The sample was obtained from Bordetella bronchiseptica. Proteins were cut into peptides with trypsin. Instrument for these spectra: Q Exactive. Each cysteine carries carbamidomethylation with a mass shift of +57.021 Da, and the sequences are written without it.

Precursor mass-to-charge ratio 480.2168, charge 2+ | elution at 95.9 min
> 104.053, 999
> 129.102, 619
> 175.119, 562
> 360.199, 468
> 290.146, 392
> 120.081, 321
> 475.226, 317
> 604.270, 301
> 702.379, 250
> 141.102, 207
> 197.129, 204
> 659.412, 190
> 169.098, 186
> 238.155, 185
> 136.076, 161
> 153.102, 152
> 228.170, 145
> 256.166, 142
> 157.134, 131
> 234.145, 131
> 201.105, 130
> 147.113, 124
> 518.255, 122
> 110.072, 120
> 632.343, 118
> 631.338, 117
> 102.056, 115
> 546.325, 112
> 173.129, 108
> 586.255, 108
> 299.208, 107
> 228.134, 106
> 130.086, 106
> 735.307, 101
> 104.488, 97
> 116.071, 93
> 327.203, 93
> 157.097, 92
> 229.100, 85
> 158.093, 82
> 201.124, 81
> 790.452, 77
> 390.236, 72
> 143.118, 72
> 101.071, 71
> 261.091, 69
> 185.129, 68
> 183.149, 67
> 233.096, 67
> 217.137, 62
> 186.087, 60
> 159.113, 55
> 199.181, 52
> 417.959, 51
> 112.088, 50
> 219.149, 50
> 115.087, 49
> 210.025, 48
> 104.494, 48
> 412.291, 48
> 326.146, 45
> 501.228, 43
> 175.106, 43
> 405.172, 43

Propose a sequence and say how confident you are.
[Gln->pyro-Glu]-QLMEDGQR - confident, 99%

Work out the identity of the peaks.
175.119,y1
360.199,y3
475.226,y4
604.270,y5
735.307,y6
158.093,y1-NH3
586.255,y5-H2O
197.129,a2
101.071,Imm-Q
102.056,Imm-E
104.053,Imm-M
112.088,Imm-R-NH3
Probably co-isolated: APMIGVGVSK (2+), giving y1 147.113, b2 169.098, y2 234.145, y4 390.236, y6 546.325, y7 659.412, y8 790.452